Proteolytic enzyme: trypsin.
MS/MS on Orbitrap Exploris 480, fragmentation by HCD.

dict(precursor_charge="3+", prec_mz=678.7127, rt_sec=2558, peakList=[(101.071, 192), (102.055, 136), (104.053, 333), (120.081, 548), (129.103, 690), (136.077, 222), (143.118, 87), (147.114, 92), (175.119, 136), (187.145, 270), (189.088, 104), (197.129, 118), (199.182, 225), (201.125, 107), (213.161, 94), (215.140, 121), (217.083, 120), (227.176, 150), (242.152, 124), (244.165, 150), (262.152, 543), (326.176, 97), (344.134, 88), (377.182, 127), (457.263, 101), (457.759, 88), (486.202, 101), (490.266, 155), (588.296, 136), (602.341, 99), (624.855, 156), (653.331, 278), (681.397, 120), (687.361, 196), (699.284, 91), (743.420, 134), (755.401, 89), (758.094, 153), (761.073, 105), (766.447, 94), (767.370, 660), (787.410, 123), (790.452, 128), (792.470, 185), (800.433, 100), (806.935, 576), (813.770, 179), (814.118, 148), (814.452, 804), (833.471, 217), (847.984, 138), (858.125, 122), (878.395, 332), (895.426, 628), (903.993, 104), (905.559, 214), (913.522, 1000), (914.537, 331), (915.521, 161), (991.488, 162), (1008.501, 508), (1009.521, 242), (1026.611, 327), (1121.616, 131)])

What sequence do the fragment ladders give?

The precursor appears at m/z 678.7127 with charge 3+; its neutral mass is 2033.116 Da.

From the C-terminus, the y series, with water plus one proton (19.018) as its origin:
y1 175.119: +156.101 = R
y2 262.152: +87.033 = S
y3 377.182: +115.030 = D
y4 490.266: +113.084 = L/I
y5 653.331: +163.065 = Y
y6 767.370: +114.039 = N
y7 895.426: +128.056 = Q
y8 1008.501: +113.075 = L/I
End of the y ladder to MH+: 1025.62 = unidentified residues

Beginning at a proton (1.007), read the b ions from the N-terminus:
b2 227.176: +226.169 = a gap consistent with L/I + L/I
b? 743.420: +516.244 = unidentified residues
b? 814.452: +71.032 = A
b? 913.522: +99.070 = V
b? 1026.611: +113.089 = L/I

These singly charged ions give only part of the sequence: <gap 226.169><gap 516.244>AVLLQNYLDSR. Leu and Ile weigh the same, so both are written L.

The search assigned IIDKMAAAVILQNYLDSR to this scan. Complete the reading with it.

II weighs 226.168, for the gap of 226.169.
DKMAA weighs 516.237, for the gap of 516.244.
Whole peptide: calculated 2033.098 Da, measured 2033.116.

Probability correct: 99%
Fragment matches: y1+ at 175.119, y2+ at 262.152, y3+ at 377.182, y4+ at 490.266, y5+ at 653.331, y6+ at 767.370, y7+ at 895.426, y8+ at 1008.501, y9+ at 1121.616, b2+ at 227.176, b7+ at 743.420, b8+ at 814.452, b9+ at 913.522, b9++ at 457.263, b10+ at 1026.611, y7-NH3+ at 878.395, y8-NH3+ at 991.488, a2+ at 199.182, internal-VI at 213.161, internal-LQ at 242.152, Imm-Q at 101.071, Imm-M at 104.053, Imm-Y at 136.077